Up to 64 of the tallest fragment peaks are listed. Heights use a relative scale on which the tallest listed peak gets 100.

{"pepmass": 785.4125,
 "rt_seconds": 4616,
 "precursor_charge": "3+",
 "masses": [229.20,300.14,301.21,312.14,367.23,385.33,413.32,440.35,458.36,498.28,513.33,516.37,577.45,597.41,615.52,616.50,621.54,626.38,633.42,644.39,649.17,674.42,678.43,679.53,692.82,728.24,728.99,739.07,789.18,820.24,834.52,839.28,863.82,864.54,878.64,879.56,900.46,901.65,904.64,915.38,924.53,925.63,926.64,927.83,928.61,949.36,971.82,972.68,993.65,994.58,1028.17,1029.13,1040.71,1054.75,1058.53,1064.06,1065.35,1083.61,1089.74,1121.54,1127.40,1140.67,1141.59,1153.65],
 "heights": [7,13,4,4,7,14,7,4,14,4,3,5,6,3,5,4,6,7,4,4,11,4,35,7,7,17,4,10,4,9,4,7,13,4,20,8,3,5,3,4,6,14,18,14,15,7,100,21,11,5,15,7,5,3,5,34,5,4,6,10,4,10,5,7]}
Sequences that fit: {"IDAISESALASRFDVTGYPTIK": 0.99}
Formula: C105H168N26O35
Error: -0.4 ppm
Share of listed intensity explained: 61%
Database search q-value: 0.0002
Residues whose order the peaks leave open: S5-E6, A8-L9, A10-S11, V15-T16, P19-K22
Peak assignments:
ion	m/z
b2	229.20
b3	300.14
a4	385.33
b4	413.32
y4	458.36
y5	621.54
y11++	649.17
y6	678.43
y6 M+1	679.53
y13++	728.24
b14++	739.07
y15++	820.24
y16++	863.82
y8	878.64
y8 M+1	879.56
b9	900.46
y18++	971.82
y9	993.65
y9 M+1	994.58
y19++	1028.17
b11	1058.53
y20++	1064.06
y21++	1121.54
y10	1140.67
y10 M+1	1141.59

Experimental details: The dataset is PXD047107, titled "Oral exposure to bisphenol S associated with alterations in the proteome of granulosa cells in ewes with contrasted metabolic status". Sample: Ovis aries. Conditions of this sample: strain: Ile-de-France; material: granulosa cells from preovulatory follicles; fraction: gel band 1. The digest was prepared with trypsin. MS instrument: LTQ Orbitrap Velos. Low-resolution MS/MS; allow 0.5 m/z on fragment masses.